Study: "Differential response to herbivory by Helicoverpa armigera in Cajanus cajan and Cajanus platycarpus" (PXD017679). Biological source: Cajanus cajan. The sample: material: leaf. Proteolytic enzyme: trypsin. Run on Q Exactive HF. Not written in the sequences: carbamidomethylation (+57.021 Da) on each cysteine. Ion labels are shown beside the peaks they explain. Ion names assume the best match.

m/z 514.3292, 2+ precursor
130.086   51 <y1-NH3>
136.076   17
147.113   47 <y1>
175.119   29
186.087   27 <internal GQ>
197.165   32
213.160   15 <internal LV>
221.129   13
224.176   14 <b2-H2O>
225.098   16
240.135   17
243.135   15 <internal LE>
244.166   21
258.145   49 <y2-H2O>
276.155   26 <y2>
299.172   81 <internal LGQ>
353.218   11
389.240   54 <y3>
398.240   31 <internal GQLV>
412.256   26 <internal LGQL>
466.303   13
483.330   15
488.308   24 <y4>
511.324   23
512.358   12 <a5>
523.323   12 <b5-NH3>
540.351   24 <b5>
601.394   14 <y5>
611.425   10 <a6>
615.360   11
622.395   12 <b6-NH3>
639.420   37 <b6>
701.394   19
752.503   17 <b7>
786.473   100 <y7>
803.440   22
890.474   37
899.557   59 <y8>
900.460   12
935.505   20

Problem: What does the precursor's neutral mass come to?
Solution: Computed: 1026.644 Da. Method: (m/z − 1.00728) × 2.

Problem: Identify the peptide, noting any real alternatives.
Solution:
1. KLGQLVLEK (confidence 0.99)

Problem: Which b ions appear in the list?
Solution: b5, b6 and b7.

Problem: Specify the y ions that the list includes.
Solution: y1, y2, y3, y4, y5, y7 and y8.